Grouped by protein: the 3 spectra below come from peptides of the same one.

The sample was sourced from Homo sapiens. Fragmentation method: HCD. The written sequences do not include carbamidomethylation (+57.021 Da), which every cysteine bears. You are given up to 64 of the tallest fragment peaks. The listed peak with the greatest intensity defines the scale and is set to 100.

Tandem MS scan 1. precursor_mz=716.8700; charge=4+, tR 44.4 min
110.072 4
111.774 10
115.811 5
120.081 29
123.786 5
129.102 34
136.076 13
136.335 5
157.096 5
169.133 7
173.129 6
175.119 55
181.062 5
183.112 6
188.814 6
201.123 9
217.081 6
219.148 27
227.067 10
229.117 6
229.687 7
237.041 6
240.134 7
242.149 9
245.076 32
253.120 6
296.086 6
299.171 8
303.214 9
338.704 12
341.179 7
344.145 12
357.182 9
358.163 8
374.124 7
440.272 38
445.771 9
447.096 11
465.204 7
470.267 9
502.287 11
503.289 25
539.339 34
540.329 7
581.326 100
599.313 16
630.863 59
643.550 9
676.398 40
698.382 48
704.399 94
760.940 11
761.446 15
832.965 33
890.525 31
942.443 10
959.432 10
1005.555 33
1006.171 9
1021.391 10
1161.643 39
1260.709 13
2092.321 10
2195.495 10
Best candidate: KNNLEVEDEEGSLFVGVDTIHVHKR (very high, 99%)
Labelled peaks: imm. H = 110.072, imm. F = 120.081, int(VG-CO) = 129.102, int(VG) = 157.096, int(SL-CO) = 173.129, y1 = 175.119, int(SL-H2O) = 183.112, int(SL) = 201.123, int(DT) = 217.081, int(ED-H2O) = 227.067, int(EV) = 229.117, int(ED) = 245.076, y2 = 303.214, y5++ = 338.704, b6-NH3++ = 341.179, int(VED) = 344.145, b3 = 357.182, int(EVE) = 358.163, y3 = 440.272, y7++ = 445.771, b4 = 470.267, int(HVHK) = 502.287, y8++ = 503.289, y4 = 539.339, y10++ = 581.326, b5 = 599.313, y11++ = 630.863, y5 = 676.398, b6 = 698.382, y12++ = 704.399, y13++ = 760.940, y13++ isotope = 761.446, y15++ = 832.965, y7 = 890.525, b8 = 942.443, y8 = 1005.555, y10 = 1161.643, y11 = 1260.709

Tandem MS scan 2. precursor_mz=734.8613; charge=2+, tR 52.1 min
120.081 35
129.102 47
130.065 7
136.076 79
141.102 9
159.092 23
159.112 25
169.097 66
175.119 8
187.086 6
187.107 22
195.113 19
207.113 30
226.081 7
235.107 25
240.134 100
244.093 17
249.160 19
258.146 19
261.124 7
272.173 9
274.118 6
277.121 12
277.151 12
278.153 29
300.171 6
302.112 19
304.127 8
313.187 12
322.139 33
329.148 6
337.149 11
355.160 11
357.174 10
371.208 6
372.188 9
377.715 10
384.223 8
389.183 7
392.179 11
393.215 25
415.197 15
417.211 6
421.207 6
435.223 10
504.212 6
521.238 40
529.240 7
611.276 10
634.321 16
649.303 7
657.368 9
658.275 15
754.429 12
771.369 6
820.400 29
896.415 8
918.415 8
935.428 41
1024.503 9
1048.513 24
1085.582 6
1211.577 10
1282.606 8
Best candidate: VSAYIDWINEKM (very high, 99%)
Labelled peaks: imm. Y = 136.076, imm. W = 159.092, a2 = 159.112, b2-H2O = 169.097, b2 = 187.107, int(AY-CO) = 207.113, int(NE-H2O) = 226.081, int(AY) = 235.107, b3-H2O = 240.134, int(NE) = 244.093, b3 = 258.146, y2-NH3 = 261.124, int(WI-CO) = 272.173, int(DW-CO) = 274.118, y2 = 278.153, int(WI) = 300.171, int(DW) = 302.112, int(SAY-H2O) = 304.127, int(SAY) = 322.139, int(INE) = 357.174, int(NEK) = 372.188, y3-H2O = 389.183, int(YID) = 392.179, a4 = 393.215, int(IDW) = 415.197, b4 = 421.207, int(SAYI) = 435.223, y4-NH3 = 504.212, y4 = 521.238, int(DWIN) = 529.240, y5 = 634.321, y6 = 820.400, y7 = 935.428, y8 = 1048.513, y9 = 1211.577, y10 = 1282.606

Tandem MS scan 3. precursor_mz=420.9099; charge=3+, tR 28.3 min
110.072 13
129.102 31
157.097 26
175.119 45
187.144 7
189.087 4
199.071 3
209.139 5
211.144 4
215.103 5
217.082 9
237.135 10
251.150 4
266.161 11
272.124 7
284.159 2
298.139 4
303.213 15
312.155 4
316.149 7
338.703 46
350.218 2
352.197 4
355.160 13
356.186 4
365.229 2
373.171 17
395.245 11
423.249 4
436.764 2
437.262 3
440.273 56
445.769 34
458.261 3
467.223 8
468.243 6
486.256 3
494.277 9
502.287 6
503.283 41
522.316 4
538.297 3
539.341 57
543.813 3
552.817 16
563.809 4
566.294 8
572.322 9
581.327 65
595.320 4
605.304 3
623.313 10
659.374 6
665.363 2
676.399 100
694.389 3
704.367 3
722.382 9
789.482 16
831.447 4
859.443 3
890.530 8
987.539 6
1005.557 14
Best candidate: VGVDTIHVHKR (very high, 99%)
Labelled peaks: imm. H = 110.072, a2 = 129.102, b2 = 157.097, y1 = 175.119, int(DT-CO) = 189.087, int(DT-H2O) = 199.071, int(HV-CO) = 209.139, int(VD) = 215.103, int(DT) = 217.082, int(HV) = 237.135, int(IH) = 251.150, int(HK) = 266.161, int(GVD) = 272.124, int(VDT-H2O) = 298.139, y2 = 303.213, int(VDT) = 316.149, y5++ = 338.703, int(IHV) = 350.218, int(TIH) = 352.197, int(VHK) = 365.229, int(GVDT) = 373.171, y6++ = 395.245, y3-NH3 = 423.249, y7-H2O++ = 436.764, y3 = 440.273, y7++ = 445.769, int(DTIH) = 467.223, y8-H2O++ = 494.277, int(HVHK) = 502.287, y8++ = 503.283, y4-NH3 = 522.316, y4 = 539.341, y9++ = 552.817, y10-H2O++ = 572.322, y10++ = 581.327, y5-NH3 = 659.374, y5 = 676.399, a7 = 694.389, b7-H2O = 704.367, b7 = 722.382, y6 = 789.482, y7 = 890.530, y8-H2O = 987.539, y8 = 1005.557

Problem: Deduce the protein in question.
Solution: Chymotrypsin-C (CTRC, Q99895).

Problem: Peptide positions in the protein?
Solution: KNNLEVEDEEGSLFVGVDTIHVHKR (88-112), VGVDTIHVHKR (102-112), VSAYIDWINEKM (255-266).

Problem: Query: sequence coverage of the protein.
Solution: 37 out of 268 residues (14%).